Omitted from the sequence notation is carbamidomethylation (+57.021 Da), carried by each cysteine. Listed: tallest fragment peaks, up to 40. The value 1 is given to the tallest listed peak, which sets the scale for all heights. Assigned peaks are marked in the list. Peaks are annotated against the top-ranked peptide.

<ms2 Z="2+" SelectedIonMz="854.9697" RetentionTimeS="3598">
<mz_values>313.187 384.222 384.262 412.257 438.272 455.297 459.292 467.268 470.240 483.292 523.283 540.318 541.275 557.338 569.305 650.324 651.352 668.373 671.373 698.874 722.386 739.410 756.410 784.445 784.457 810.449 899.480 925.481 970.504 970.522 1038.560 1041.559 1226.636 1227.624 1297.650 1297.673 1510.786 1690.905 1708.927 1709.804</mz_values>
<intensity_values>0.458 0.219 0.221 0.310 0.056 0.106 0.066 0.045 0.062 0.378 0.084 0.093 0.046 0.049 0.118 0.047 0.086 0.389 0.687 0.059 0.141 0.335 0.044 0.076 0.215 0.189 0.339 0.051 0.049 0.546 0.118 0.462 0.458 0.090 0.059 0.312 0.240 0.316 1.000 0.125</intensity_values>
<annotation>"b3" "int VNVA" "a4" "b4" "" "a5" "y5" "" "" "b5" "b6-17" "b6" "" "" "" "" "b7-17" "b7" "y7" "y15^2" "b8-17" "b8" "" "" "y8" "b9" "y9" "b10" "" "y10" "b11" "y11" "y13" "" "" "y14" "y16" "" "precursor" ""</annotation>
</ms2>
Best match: VVNVAGQAADLPDAAVAK (0.99)
PTMs: none
Error: +5.4 ppm
Explained intensity: 86%
Backbone bonds with an ion: 11 of 17
From protein: Uncharacterized protein (A0A6M4B9K2)
Neutral mass: 1707.925 Da
Order not shown by the fragments: P12-D13, A14-K18

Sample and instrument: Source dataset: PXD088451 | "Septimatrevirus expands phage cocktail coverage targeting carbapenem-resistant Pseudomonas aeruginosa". Proteolytic enzyme: trypsin. Analysis was carried out on timsTOF HT.